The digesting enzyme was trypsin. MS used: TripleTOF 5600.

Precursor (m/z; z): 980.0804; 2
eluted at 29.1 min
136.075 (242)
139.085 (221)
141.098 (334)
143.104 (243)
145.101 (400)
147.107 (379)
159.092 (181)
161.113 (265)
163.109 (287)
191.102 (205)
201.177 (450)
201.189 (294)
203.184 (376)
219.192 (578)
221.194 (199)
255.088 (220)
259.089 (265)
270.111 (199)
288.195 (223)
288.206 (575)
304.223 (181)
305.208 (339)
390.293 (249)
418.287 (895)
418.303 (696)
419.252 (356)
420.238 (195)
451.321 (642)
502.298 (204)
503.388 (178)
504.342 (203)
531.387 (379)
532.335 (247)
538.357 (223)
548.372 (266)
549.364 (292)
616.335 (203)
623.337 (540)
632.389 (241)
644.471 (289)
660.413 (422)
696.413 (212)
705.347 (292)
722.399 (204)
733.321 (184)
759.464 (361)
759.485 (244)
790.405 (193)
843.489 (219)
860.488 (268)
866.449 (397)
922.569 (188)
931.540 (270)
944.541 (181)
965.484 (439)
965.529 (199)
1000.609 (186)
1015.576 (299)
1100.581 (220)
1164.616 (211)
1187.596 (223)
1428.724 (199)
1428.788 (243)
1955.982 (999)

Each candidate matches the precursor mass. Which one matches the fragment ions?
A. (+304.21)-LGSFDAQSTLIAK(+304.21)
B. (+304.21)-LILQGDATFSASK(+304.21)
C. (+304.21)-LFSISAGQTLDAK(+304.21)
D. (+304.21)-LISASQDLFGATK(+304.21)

(B)

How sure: 99%
What each peak is: y1 = 451.321; y2 = 538.357; y4 = 696.413; y5 = 843.489; y6 = 944.541; y7 = 1015.576; y11 = 1428.788; b1 = 418.303; b2 = 531.387; b3 = 644.471; a2 = 503.388